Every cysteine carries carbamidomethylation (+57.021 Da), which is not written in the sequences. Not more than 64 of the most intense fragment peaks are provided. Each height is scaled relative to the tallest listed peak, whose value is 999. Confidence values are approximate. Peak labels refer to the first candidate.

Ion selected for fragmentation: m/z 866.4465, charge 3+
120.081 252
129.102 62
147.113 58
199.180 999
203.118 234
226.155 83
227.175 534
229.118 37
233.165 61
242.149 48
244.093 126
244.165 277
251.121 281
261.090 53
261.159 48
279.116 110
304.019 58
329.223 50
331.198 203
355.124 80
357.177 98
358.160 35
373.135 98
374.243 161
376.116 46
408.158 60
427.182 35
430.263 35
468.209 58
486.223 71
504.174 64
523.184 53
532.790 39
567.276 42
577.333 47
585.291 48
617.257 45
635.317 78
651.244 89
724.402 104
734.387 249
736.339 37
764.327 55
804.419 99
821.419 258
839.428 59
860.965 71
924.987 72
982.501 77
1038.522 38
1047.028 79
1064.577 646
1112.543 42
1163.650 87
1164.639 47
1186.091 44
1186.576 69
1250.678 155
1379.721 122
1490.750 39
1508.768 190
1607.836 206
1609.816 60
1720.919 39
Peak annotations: 120.081 = Imm-F, 129.102 = y(1)-H2O, 147.113 = y(1), 199.180 = a(2), 226.155 = y(2)-H2O, 227.175 = b(2), 229.118 = VE internal, 233.165 = IF-CO internal, 242.149 = GAI internal, 244.093 = DGA internal, 244.165 = y(2), 251.121 = FM-CO internal, 261.090 = ME internal, 261.159 = IF internal, 279.116 = FM internal, 331.198 = y(3), 357.177 = DGAI internal, 358.160 = VEE internal, 373.135 = EDGA internal, 374.243 = b(3), 376.116 = MED internal, 408.158 = FME internal, 430.263 = y(4), 523.184 = FMED internal, 532.790 = y(9)^2, 577.333 = y(5), 635.317 = PKDFF internal, 724.402 = y(6), 734.387 = PKDFFV internal, 804.419 = y(14)^2, 821.419 = y(7)-H2O, 839.428 = y(7), 860.965 = y(15)^2, 924.987 = y(17)^2, 982.501 = y(18)^2, 1038.522 = y(19)-NH3^2, 1047.028 = y(19)^2, 1064.577 = y(9), 1112.543 = y(20)^2, 1163.650 = y(10), 1250.678 = y(11), 1379.721 = y(12), 1490.750 = y(13)-H2O, 1508.768 = y(13), 1607.836 = y(14), 1720.919 = y(15)
Best hit: IIFMEDGAIVEESVPKDFFVSPK
Est. probability: 0.99
Other possibilities: none close
Monoisotopic mass: 2596.3135 Da
Backbone bonds with an ion: 19 of 22
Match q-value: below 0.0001
Protein's organism: Helicobacter cinaedi
Precursor neutral mass: 2596.318 Da

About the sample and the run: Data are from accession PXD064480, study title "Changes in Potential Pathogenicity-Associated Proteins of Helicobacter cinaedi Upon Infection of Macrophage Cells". Sample from Helicobacter cinaedi CCUG 18818 = ATCC BAA-847. Recorded for this sample: strain: ATCC BAA-847. Protein digestion was performed with trypsin. Measurements were performed with Q Exactive HF as the instrument.